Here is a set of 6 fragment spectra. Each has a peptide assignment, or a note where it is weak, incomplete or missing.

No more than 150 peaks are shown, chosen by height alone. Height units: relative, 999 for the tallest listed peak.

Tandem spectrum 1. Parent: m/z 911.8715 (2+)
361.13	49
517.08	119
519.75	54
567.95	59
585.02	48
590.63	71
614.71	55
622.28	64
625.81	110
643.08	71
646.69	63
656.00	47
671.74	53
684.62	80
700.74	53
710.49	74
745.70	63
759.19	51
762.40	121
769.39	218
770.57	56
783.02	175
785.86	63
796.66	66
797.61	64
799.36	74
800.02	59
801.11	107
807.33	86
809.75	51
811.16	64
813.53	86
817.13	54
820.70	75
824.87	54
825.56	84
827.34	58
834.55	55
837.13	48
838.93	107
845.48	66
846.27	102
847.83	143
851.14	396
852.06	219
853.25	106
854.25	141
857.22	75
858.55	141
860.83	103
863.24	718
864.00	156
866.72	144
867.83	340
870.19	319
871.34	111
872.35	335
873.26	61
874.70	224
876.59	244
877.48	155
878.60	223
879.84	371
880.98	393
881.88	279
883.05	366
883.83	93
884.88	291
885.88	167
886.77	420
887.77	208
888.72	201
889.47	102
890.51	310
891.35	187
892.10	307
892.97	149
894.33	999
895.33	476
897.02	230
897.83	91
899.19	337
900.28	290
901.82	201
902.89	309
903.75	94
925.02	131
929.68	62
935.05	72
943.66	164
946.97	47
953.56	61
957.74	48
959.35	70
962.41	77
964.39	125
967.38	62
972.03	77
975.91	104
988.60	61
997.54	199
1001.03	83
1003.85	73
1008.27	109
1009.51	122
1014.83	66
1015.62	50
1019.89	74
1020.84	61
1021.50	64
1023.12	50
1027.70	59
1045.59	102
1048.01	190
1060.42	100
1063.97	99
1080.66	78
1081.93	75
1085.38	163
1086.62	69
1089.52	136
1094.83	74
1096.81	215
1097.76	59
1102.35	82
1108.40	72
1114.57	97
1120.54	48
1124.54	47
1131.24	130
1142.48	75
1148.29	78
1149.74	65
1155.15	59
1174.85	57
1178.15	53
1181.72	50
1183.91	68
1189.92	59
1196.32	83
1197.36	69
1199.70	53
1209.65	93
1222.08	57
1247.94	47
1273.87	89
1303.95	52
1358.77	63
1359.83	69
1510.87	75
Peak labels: -
Sequence: none found

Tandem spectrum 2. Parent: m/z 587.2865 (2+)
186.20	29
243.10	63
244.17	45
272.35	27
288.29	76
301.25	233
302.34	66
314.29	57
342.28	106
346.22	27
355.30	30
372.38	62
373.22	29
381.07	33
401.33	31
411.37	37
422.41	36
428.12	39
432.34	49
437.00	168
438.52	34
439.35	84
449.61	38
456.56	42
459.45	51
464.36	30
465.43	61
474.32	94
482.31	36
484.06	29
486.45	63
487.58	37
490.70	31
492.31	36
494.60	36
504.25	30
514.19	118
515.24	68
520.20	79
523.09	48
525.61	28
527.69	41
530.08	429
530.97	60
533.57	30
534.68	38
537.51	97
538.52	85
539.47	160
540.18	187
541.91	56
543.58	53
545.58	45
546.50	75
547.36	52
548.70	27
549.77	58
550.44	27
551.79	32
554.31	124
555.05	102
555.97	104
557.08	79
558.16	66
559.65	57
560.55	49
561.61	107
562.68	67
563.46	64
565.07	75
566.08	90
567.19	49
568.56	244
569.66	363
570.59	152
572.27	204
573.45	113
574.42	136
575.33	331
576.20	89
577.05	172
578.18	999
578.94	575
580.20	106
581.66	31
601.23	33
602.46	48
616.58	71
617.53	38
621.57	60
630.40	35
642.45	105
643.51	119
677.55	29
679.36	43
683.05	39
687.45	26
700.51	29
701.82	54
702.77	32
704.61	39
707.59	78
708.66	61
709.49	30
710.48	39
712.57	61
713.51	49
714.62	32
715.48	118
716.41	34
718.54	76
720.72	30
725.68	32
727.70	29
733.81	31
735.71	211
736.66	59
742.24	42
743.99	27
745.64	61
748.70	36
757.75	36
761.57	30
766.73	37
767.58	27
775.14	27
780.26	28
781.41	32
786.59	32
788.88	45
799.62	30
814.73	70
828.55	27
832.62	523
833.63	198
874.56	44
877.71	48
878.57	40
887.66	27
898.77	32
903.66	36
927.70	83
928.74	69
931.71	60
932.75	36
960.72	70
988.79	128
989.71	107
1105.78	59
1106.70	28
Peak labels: 346.22 y3 +NGR, 459.45 y4 +I, 572.27 y5 +I, 735.71 y6 +Y, 437.00 y7^2 +H, 530.08 y9^2 +GE, 439.35 b4, 602.46 b5 +Y, 715.48 b6 +I, 828.55 b7 +I, 578.18 p-18^2, 716.41 b6 iso1, 736.66 y6 iso1
Sequence: DGEHYIINGR (confidence 30%)

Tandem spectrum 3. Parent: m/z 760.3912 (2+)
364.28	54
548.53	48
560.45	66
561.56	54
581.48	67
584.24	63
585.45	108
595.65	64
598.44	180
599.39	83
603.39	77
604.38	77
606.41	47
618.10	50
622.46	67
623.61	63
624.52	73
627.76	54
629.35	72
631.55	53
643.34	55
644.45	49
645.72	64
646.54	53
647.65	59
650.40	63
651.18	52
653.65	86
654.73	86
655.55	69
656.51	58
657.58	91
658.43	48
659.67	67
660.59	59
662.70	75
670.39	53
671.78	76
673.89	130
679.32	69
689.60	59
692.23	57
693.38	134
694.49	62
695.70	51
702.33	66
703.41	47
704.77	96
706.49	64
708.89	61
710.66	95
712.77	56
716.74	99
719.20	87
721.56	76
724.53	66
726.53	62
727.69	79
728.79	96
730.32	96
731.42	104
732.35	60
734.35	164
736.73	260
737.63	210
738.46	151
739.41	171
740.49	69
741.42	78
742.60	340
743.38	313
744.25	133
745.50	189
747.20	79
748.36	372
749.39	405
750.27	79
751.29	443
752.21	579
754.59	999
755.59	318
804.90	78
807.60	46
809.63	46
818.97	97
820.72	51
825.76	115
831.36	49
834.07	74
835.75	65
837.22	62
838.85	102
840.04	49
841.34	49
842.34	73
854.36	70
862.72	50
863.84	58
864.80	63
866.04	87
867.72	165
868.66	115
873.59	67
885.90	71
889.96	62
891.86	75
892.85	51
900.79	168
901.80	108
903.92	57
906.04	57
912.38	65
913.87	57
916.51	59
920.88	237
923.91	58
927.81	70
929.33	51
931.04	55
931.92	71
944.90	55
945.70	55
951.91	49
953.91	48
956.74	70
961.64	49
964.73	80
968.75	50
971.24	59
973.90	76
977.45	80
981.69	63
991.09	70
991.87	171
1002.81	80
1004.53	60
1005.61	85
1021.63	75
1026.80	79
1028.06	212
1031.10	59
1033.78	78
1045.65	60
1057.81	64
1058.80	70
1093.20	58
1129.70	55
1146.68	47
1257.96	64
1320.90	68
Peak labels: -
Sequence: none found

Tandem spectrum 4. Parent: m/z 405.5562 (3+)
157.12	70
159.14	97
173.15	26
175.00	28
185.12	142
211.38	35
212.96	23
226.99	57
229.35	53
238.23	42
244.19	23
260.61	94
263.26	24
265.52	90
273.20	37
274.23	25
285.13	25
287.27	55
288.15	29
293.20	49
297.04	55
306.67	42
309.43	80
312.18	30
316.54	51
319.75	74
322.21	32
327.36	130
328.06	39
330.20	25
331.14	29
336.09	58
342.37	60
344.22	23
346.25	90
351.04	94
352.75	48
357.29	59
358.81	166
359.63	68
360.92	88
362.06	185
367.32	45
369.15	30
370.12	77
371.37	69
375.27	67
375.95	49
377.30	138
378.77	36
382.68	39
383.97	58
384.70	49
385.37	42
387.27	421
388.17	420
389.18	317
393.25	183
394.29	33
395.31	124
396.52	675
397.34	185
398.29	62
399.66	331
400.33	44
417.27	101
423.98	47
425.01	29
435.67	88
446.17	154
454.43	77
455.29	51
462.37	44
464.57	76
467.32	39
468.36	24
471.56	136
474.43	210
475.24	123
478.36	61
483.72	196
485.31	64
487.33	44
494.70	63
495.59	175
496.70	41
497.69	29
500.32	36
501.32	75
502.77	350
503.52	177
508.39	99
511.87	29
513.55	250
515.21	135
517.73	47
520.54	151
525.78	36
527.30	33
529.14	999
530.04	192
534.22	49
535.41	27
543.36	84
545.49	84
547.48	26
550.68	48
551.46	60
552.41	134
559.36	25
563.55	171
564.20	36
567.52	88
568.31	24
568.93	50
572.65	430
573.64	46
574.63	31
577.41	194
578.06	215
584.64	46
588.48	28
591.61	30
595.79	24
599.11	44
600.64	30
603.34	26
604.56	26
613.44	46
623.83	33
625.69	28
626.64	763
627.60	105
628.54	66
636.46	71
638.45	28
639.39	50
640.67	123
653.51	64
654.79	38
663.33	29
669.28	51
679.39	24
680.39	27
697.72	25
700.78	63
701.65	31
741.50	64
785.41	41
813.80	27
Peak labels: -
Sequence: no peptide assigned

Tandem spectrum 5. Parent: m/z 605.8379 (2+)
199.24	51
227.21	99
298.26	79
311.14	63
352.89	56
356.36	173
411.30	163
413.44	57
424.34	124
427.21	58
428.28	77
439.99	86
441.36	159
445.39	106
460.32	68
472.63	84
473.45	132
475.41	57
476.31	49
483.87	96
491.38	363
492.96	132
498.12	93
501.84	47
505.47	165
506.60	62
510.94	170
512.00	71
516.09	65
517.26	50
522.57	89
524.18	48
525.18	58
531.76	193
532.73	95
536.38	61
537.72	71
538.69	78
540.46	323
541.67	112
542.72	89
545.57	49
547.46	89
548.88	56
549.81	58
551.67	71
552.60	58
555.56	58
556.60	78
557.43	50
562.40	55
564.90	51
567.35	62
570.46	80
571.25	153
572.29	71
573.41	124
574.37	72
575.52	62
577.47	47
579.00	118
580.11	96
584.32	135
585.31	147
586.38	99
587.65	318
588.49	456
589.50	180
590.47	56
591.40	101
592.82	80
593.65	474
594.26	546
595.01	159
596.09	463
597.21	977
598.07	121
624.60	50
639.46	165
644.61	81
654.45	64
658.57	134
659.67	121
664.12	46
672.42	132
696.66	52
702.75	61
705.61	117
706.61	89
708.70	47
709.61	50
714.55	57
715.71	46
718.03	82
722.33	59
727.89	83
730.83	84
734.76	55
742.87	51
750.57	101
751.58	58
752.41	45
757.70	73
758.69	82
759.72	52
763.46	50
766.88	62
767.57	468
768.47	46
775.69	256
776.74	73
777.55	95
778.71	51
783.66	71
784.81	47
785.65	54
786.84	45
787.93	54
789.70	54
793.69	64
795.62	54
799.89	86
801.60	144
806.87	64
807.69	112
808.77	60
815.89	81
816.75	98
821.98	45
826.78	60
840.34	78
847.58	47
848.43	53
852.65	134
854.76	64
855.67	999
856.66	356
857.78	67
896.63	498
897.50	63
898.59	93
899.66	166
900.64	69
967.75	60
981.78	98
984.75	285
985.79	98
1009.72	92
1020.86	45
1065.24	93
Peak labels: 460.32 y4, 547.46 y5 +S, 644.61 y6 +P, 758.69 y7 +N, 855.67 y8 +P, 984.75 y9 +E, 492.96 y9^2, 227.21 b2 +LL, 356.36 b3 +E, 567.35 b5 +PN, 199.24 a2, 597.21 p-18^2, 759.72 y7 iso1, 856.66 y8 iso1, 985.79 y9 iso1
Sequence: LLEPNPSAIEK (confidence 50%)

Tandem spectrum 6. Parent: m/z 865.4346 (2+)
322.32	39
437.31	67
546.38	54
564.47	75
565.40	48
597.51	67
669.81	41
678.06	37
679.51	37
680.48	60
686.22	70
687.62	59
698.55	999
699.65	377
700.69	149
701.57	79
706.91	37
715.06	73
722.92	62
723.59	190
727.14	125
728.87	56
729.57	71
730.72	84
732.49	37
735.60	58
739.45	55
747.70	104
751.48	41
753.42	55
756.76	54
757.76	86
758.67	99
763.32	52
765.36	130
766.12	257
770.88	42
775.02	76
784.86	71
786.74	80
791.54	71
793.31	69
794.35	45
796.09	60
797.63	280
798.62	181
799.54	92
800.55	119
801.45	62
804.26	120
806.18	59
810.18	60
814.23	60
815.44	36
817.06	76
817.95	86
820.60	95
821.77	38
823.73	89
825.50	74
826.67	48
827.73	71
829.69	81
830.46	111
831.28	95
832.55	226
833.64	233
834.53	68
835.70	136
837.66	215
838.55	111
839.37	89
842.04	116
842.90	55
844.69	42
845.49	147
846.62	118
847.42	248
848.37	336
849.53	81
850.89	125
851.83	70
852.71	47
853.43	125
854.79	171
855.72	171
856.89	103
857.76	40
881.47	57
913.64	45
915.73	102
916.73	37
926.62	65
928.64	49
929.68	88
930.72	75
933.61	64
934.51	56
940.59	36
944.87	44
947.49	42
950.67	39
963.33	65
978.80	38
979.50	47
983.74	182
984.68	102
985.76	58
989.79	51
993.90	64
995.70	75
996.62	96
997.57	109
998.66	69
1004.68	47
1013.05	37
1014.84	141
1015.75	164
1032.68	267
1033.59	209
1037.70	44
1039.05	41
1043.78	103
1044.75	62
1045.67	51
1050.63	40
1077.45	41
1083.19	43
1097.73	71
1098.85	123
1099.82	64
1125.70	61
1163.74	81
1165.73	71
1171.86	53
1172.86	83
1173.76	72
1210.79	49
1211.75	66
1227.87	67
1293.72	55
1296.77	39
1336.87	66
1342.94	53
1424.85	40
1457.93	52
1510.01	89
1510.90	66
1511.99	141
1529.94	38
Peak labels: -
Sequence: unassigned

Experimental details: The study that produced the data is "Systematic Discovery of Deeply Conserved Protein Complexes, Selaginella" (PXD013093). The sample analysed here came from Selaginella moellendorffii. Proteins were proteolysed with trypsin. Acquisition was done on Orbitrap Fusion Lumos. MS2 resolution: low (0.5 m/z tolerance).